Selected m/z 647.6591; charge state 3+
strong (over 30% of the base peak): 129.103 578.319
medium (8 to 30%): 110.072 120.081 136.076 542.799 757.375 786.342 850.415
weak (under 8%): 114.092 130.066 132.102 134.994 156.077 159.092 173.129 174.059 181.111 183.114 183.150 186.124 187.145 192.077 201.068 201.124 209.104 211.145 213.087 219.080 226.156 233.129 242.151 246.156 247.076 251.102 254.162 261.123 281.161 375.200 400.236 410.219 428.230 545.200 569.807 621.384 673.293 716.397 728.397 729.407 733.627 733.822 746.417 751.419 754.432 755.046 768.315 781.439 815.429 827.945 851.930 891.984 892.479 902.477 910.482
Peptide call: [Acetyl]-AKWGEGDPRWIVEERA (prob. 90%)
PTMs: acetylation on the N-terminus | Chemical formula: C87H129N25O26 | Precursor mass error: +0.7 ppm | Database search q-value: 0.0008 | Protein match: Activator of 90 kDa heat shock protein ATPase homolog 1 (AHSA1, O95433) | Position in protein: 2-17 | Organism: Homo sapiens
Interpreted peaks: 159.092: Imm-W, 213.087: internal DP, 242.151: b2, 246.156: y2, 254.162: internal PR, 375.200: y3, 400.236: a3, 410.219: b3-18, 428.230: b3, 569.807: y9-17^2, 578.319: y9^2, 716.397: y6, 757.375: y13^2, 781.439: internal PRWIVE, 786.342: b7, 850.415: y14^2, 902.477: y7

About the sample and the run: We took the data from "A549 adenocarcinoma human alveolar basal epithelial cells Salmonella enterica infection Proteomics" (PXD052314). Organisms in this study: Escherichia coli and Homo sapiens. Sample details: strain: A549; material: cells. The peptides were measured without protease digestion. Fragmentation: HCD; instrument: Orbitrap Exploris 480.